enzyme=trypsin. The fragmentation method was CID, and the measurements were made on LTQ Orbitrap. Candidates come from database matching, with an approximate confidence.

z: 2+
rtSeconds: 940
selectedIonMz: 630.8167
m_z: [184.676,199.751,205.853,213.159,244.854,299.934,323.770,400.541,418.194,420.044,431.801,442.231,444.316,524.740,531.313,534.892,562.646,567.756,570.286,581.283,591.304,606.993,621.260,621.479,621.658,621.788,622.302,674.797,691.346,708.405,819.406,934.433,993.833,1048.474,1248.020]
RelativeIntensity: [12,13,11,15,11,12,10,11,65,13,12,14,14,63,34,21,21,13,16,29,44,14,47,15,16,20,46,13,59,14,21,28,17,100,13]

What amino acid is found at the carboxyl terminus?
K = lysine.

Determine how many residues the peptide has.
Peptide length = 11 residues.

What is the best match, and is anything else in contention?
{"VLNDQC[+57.0215]PTSVK": "very strong"}

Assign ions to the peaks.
{"1048.47": "y9", "524.74": "y9 2+", "691.35": "y6", "622.30": "parent-NH3 2+", "531.31": "y5", "581.28": "y10 2+", "934.43": "y8", "819.41": "y7", "570.29": "b5", "213.16": "b2", "442.23": "b4"}

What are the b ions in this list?
b2, b4 and b5.

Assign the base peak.
m/z 1048.474 is due to y9, that is, the last 9 residues (NDQCPTSVK), charge 1+.

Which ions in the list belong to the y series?
y5, y6, y7, y8, y9 and y10.

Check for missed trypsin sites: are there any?
Count: 0.